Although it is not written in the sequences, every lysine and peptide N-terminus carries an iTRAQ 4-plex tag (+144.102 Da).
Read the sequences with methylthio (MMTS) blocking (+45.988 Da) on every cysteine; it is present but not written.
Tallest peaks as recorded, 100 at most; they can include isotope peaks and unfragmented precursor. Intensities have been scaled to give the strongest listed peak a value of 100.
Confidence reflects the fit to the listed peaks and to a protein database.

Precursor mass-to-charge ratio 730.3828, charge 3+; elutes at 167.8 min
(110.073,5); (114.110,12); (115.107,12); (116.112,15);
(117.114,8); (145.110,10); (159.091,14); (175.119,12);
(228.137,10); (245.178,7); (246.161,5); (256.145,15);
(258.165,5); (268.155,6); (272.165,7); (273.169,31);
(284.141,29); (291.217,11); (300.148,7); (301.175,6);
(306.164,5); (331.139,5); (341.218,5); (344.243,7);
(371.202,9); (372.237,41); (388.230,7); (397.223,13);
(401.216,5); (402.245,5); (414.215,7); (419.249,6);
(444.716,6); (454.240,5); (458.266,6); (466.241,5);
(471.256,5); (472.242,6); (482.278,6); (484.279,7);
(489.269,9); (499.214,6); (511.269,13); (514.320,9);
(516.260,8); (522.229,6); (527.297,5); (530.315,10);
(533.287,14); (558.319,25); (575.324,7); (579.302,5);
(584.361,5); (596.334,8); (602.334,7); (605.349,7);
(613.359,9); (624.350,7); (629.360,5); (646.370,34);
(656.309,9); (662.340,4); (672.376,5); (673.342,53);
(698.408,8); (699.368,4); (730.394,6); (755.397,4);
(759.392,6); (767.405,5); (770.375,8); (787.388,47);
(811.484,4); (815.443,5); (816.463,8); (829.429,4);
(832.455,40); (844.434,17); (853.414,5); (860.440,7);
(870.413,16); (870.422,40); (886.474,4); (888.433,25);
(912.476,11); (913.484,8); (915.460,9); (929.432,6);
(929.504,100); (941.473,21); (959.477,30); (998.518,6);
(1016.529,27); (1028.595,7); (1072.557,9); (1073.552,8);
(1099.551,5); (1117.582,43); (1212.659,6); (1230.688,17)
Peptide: QVWDNTALTSPWLNLMR
Chance of being right: 99%
Elemental formula: C96[13C]3H153N26[15N]O27S | Theoretical neutral mass: 2188.1221 Da | Precursor error: +2.0 ppm | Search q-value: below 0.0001 | Species: Acidithiobacillus ferrooxidans | Order not shown by the fragments: none
Fragment annotation: 929.504 -> y7, 673.342 -> b4, 787.388 -> b5, 1117.582 -> y9, 372.237 -> b2, 870.422 -> b6-H2O, 832.455 -> y6, 646.370 -> y5, 273.169 -> b1, 959.477 -> b7, 284.141 -> int(PW), 1016.529 -> y8, 888.433 -> b6, 558.319 -> b3, 941.473 -> b7-H2O, 1230.688 -> y10, 256.145 -> int(PW-CO), 116.112 -> reporter ion, 533.287 -> y4, 159.091 -> W immonium, 511.269 -> int(PWLN), 397.223 -> int(PWL), 175.119 -> y1, 115.107 -> reporter ion, 114.110 -> reporter ion, 912.476 -> y7-NH3, 530.315 -> a3, 145.110 -> cleaved tag, 1072.557 -> b8, 656.309 -> b4-NH3, 770.375 -> b5-NH3, 913.484 -> y7-NH3 13C, 117.114 -> reporter ion, 1073.552 -> b8 13C, 516.260 -> y4-NH3, 414.215 -> int(WLN), 245.178 -> a1, 860.440 -> a6, 624.350 -> int(PWLNL), 344.243 -> a2, 759.392 -> a5, 1212.659 -> y10-H2O, 419.249 -> y3, 998.518 -> y8-H2O, 341.218 -> int(LNL), 306.164 -> y2, 527.297 -> int(WLNL), 1099.551 -> y9-H2O, 755.397 -> int(PWLNLM)

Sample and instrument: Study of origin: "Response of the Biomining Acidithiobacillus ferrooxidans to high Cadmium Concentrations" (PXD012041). The sample is from Acidithiobacillus ferrooxidans ATCC 53993. Experimental condition: strain: ATCC 53993; material: cells; itraq mix: control (114), adapted to 100 mM CdSO4 (115), 60 min shock in 75 mM CdSO4 (116). For digestion, trypsin was used. Data were collected on TripleTOF 5600.